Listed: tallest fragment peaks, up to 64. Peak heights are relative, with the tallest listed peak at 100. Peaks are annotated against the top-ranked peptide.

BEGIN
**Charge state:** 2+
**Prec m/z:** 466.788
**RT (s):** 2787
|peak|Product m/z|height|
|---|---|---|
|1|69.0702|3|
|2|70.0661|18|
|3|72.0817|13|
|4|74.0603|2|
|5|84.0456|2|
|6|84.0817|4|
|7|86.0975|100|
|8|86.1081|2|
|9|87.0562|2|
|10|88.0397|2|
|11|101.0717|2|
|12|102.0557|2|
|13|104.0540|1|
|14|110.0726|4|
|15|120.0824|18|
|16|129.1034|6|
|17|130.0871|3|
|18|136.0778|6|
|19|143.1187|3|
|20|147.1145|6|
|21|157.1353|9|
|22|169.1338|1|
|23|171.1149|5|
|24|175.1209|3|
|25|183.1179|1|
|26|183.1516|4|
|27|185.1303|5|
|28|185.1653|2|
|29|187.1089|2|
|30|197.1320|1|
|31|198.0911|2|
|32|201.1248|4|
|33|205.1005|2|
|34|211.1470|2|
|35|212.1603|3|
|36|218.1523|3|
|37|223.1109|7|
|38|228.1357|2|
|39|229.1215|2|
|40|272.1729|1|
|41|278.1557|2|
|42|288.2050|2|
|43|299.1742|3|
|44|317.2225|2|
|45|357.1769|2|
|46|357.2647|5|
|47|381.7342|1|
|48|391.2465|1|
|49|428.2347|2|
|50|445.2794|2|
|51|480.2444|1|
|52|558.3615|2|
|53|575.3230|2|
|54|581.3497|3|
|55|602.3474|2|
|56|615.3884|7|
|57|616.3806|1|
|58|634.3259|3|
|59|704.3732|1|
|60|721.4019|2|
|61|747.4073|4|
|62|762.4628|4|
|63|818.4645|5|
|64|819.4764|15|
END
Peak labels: [(86.10, "L/I immonium"), (120.08, "F immonium"), (819.48, "y8"), (72.08, "V immonium"), (615.39, "y6"), (147.11, "y1"), (129.10, "y1-H2O"), (171.11, "b2"), (762.46, "y7"), (84.08, "K-NH3 immonium"), (201.12, "y2-NH3"), (130.09, "y1-NH3"), (143.12, "a2"), (299.17, "GLQ internal"), (218.15, "y2"), (445.28, "y4"), (317.22, "y3"), (84.05, "Q-NH3 immonium"), (101.07, "Q immonium"), (205.10, "GF internal"), (558.36, "y5"), (228.14, "QV internal"), (381.73, "y7^2+")]
Ranked matches:
1. IGFGLQVAK, firm, 99%
Share of listed intensity explained: 62%
Bonds covered: 8 of 8
Taxon: Homo sapiens
Precursor neutral mass: 931.561 Da
Order not fixed by the main ion series: none

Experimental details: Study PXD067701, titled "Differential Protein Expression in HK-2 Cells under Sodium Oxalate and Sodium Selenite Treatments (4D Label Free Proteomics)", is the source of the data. This sample is of Homo sapiens origin. Recorded for this sample: strain: HK-2; material: cells. Proteolysis was carried out with trypsin. The instrument in this experiment was Q Exactive; ions were fragmented by HCD.